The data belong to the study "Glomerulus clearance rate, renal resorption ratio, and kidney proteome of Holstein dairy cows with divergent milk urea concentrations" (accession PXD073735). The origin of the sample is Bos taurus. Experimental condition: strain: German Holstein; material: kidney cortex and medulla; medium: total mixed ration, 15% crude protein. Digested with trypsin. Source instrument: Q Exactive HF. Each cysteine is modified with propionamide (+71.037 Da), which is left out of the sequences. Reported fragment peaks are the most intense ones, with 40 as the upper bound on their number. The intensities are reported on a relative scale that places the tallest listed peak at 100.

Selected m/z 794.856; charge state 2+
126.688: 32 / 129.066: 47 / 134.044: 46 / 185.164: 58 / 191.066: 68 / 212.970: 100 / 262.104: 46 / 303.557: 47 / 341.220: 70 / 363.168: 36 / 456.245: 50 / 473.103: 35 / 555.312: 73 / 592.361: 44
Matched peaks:
y1 +D 134.04
y2 +G 191.07
y3 +A 262.10
b3 +LVQ 341.22
b4 +D 456.25
b5 +V 555.31
a2 185.16
int. AG 129.07
ID: LVQDVANNTNEEAGD
How sure: 90%
Molecular formula: C63H101N19O29; Share of listed intensity explained: 61%; Backbone bonds with an ion: 6 of 14; Protein match: 60 kDa heat shock protein, mitochondrial (HSPD1, P31081); Residues: 97-111; Taxon: Bos taurus; Observed mass: 1587.697 Da; Peptide ends: one end was not made by the enzyme; Residues the ladder does not order: L1-Q3, A6-E12